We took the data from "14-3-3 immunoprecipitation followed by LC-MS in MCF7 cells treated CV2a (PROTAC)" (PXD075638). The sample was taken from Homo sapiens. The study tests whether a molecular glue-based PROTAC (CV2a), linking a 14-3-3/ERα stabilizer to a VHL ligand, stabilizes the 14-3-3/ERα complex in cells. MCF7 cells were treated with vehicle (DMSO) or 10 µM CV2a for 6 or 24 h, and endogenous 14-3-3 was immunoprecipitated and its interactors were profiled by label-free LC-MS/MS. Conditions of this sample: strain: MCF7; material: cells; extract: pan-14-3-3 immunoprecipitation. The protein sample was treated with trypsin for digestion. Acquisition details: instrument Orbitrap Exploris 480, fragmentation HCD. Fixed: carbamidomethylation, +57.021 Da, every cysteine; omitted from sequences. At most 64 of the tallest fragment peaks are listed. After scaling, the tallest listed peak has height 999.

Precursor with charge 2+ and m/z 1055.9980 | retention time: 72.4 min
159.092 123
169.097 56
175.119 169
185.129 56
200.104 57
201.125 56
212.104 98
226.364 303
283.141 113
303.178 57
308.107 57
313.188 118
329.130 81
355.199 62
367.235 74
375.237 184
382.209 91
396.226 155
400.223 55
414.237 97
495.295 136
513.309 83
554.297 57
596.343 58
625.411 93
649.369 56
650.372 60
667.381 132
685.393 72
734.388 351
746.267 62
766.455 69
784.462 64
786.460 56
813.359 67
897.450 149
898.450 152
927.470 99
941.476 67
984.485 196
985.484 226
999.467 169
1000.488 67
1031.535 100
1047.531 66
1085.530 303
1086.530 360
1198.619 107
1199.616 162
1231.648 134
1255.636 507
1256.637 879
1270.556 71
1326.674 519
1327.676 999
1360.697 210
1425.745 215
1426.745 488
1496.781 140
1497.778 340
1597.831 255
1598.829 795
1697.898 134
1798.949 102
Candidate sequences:
* FCESNIESLNMELQQLR	0.90
Elemental formula: C88H143N25O31S2
Monoisotopic mass: 2109.9823 Da
Mass error: -0.4 ppm
Explained intensity: 6%
Bonds covered: 5 of 16
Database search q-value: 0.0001
Protein: Dynamin-binding protein (DNMBP, Q6XZF7)
Protein positions: 737-753
Organism: Homo sapiens
Neutral mass: 2109.981 Da
Annotated peaks: 175.119 = y1, 308.107 = b2, 1031.535 = y8, 1231.648 = y10, 1360.697 = y11